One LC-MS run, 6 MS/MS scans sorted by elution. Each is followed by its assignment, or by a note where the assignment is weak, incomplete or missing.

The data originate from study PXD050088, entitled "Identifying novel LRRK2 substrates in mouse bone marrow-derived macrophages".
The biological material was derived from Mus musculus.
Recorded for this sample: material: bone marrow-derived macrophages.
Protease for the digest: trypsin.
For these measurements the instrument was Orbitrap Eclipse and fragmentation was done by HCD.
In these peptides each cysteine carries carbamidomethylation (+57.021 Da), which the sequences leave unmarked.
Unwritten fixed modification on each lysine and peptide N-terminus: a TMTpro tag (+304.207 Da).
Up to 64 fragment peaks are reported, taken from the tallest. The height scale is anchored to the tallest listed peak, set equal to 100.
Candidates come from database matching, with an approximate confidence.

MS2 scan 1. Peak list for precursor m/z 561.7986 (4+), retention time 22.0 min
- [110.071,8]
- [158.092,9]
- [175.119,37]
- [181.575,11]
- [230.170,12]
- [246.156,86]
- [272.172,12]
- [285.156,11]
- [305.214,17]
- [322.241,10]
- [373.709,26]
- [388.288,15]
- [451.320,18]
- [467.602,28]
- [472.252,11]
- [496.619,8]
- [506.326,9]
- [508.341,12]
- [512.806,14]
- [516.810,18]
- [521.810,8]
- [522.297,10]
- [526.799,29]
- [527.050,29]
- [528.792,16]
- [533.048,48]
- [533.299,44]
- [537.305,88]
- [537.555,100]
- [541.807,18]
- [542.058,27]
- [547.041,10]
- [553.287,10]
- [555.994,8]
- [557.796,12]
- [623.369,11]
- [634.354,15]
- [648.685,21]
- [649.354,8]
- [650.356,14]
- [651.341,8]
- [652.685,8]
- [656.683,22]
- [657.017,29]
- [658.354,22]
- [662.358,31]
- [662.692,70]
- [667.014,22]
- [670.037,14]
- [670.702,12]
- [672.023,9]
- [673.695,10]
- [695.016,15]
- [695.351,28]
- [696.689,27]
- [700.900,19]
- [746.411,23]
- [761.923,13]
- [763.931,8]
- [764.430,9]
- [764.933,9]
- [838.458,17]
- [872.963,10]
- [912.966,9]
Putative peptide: SRES[Phospho]PRDQKPEAR - 0.80; alternatively S[Phospho]RESPRDQKPEAR - 0.10
Annotated peaks under the best match:
175.119 y1 +R
246.156 y2 +A
472.252 y4 +PE
516.810 y6++ +QK
700.900 y9++ +PRD
467.602 y9+++
667.014 b11+++
158.092 y1-NH3
746.411 b4-H3PO4
373.709 b4-H3PO4++
557.796 b7-H3PO4++
537.305 p-H3PO4++++
305.214 whole tag
537.555 p-H3PO4++++ isotope

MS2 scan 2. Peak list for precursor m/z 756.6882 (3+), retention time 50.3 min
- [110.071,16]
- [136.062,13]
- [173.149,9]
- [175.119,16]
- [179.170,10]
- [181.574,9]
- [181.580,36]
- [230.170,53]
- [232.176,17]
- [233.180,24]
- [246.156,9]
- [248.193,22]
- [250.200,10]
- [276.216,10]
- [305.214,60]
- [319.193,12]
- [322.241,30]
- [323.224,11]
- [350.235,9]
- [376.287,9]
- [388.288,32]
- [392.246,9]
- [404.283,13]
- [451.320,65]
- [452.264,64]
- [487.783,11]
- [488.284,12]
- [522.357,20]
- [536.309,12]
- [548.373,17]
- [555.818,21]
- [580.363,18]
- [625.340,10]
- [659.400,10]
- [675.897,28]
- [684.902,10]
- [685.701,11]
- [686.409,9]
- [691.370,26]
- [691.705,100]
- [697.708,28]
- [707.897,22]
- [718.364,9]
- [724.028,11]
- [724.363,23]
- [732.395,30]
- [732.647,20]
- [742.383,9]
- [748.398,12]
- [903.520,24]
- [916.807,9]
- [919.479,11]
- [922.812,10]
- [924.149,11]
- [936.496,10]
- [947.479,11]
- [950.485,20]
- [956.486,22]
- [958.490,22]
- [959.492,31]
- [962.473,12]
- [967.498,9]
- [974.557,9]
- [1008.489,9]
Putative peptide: KEEDS[Phospho]S[Phospho]EDEK - 0.90
Mods: phosphorylation on S5 and phosphorylation on S6 | Chemical formula: C70[13C]21H151N15[15N]6O40P2 | Precursor mass error: -0.1 ppm | Intensity explained: 16% | Order not shown by the fragments: K1-D4, S5-D8
Annotated peaks:
451.320 y1 +K
580.363 y2 +E
555.818 b4++
724.028 p-H3PO4+++
305.214 whole tag
724.363 p-H3PO4+++ isotope

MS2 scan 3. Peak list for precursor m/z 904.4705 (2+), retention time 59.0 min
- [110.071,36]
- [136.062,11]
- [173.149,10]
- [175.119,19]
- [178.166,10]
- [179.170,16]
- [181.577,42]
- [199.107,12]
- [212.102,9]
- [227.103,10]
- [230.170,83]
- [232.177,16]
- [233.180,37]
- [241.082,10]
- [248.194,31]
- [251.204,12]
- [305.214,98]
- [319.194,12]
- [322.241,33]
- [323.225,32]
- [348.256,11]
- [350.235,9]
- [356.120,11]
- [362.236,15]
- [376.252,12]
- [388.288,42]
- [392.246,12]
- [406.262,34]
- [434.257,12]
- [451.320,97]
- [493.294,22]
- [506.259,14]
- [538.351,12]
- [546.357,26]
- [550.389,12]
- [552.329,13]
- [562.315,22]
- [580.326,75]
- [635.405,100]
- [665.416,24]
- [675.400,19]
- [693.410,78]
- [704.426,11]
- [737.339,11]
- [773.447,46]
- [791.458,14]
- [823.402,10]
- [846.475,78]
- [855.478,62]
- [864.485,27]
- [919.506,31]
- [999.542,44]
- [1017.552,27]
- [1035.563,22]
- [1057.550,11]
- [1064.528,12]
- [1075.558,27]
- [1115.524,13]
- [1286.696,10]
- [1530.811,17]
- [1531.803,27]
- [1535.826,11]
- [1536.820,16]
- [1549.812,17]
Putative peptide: TSSLPESS[Phospho]PSK - 0.90; alternatively TSSLPES[Phospho]SPSK - 0.05
Mods: phosphorylation on S8 | Chemical formula: C62[13C]14H129N14[15N]4O29P | Precursor mass error: +0.2 ppm | Intensity explained: 44% | Order not shown by the fragments: P5-E6, S7-S8
Annotated peaks under the best match:
451.320 y1 +K
538.351 y2 +S
635.405 y3 +P
1115.524 y7
406.262 b1 +T
493.294 b2 +S
580.326 b3 +S
693.410 b4 +L
919.506 b6 +PE
704.426 y4-H3PO4
791.458 y5-H3PO4
1017.552 y7-H3PO4
562.315 b3-H2O
675.400 b4-H2O
1075.558 b8-H3PO4
552.329 a3
665.416 a4
855.478 p-H3PO4++
305.214 whole tag

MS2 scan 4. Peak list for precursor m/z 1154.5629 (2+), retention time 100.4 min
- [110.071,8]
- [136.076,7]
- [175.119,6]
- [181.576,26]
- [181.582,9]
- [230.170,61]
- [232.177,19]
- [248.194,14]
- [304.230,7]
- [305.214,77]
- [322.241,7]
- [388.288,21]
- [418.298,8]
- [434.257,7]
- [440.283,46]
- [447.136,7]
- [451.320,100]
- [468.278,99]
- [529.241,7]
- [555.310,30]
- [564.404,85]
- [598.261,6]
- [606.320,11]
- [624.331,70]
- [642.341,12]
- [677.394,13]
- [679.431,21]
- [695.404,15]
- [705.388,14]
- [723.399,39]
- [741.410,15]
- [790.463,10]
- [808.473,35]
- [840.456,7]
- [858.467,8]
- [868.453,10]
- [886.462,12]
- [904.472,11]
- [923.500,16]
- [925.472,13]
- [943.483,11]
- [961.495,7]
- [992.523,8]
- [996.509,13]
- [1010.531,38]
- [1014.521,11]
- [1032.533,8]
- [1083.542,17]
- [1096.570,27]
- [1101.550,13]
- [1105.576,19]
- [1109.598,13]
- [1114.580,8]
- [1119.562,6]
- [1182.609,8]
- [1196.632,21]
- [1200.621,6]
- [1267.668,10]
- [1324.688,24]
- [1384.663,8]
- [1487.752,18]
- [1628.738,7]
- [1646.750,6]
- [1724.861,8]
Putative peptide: YSS[Phospho]VYGASVSDEDLK - 0.95
Mods: phosphorylation on S3 | Chemical formula: C86[13C]14H157N18[15N]4O37P | Precursor mass error: -2.4 ppm | Intensity explained: 65% | Order not shown by the fragments: S3-V4
Annotated peaks:
451.320 y1 +K
564.404 y2 +L
679.431 y3 +D
808.473 y4 +E
923.500 y5 +D
1010.531 y6 +S
1109.598 y7 +V
1196.632 y8 +S
1267.668 y9 +A
1324.688 y10 +G
1487.752 y11 +Y
468.278 b1 +Y
555.310 b2 +S
790.463 y4-H2O
992.523 y6-H2O
624.331 b3-H3PO4
723.399 b4-H3PO4
886.462 b5-H3PO4
943.483 b6-H3PO4
1014.521 b7-H3PO4
1101.550 b8-H3PO4
1200.621 b9-H3PO4
1646.750 b13-H3PO4
440.283 a1
1105.576 p-H3PO4++
447.136 int. SDED
136.076 Y immonium
305.214 whole tag

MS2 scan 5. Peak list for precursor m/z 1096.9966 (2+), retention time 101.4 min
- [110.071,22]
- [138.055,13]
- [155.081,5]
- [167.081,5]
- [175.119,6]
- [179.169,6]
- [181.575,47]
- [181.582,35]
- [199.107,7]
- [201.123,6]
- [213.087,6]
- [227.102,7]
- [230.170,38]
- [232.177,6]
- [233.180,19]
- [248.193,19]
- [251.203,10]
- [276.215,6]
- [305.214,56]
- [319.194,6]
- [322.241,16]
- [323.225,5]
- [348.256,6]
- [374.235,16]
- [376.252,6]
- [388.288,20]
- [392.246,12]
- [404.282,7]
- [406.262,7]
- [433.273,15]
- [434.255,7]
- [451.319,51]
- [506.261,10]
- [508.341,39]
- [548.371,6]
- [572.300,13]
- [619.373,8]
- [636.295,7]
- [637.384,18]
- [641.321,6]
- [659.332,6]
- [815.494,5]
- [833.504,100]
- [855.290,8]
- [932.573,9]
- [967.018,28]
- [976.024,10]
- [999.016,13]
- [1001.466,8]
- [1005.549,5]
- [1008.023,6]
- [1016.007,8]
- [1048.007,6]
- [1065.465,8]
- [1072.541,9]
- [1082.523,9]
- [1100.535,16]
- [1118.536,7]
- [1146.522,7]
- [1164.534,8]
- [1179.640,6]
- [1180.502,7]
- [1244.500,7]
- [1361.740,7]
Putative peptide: S[Phospho]M[Oxidation]DS[Phospho]LCSVPVEGK - 0.95
Mods: phosphorylation on S1, oxidation on M2 and phosphorylation on S4 | Chemical formula: C73[13C]14H149N17[15N]4O35P2S2 | Precursor mass error: -0.3 ppm | Intensity explained: 34% | Order not shown by the fragments: S1-L5, C6-S7, P9-V10
Annotated peaks:
451.319 y1 +K
508.341 y2 +G
637.384 y3 +E
833.504 y5 +PV
932.573 y6 +V
1179.640 y8 +CS
619.373 y3-H2O
815.494 y5-H2O
1361.740 y10-H3PO4
636.295 b3-H3PO4
1048.007 p-H3PO4++
305.214 whole tag

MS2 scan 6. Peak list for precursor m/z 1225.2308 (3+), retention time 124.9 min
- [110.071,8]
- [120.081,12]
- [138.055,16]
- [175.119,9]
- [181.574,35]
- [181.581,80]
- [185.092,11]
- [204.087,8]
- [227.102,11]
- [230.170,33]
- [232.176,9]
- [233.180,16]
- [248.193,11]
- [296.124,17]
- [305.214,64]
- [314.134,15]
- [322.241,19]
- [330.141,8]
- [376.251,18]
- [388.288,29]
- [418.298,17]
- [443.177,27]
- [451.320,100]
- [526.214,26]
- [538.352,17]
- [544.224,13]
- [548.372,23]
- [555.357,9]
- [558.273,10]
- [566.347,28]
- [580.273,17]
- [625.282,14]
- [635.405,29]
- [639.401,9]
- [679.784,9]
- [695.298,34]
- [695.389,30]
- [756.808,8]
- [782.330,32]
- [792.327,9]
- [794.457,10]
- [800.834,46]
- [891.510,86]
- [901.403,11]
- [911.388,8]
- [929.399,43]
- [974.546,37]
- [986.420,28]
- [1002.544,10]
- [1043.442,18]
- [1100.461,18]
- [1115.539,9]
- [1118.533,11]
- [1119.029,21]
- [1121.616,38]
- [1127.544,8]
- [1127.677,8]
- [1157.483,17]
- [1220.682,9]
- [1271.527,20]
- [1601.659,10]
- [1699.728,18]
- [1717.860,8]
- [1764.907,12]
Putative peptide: CDDSFGGGGNSGNAVIPSEETVFT[Phospho]PVEDK - 0.99
Mods: phosphorylation on T24 | Chemical formula: C141[13C]14H240N35[15N]4O59PS | Precursor mass error: -2.2 ppm | Intensity explained: 55% | Order not shown by the fragments: C1-D2, S11-V15, I16-T24
Annotated peaks:
451.320 y1 +K
566.347 y2 +D
695.389 y3 +E
794.457 y4 +V
891.510 y5 +P
580.273 b2 +CD
695.298 b3 +D
782.330 b4 +S
929.399 b5 +F
986.420 b6 +G
1043.442 b7 +G
1100.461 b8 +G
1157.483 b9 +G
1271.527 b10 +N
1699.728 b15
974.546 y6-H3PO4
1121.616 y7-H3PO4
1220.682 y8-H3PO4
911.388 b5-H2O
901.403 a5
185.092 int. PS
296.124 int. PSE-H2O
314.134 int. PSE
330.141 int. SGNA
443.177 int. PSEE
544.224 int. PSEET
120.081 F immonium
305.214 whole tag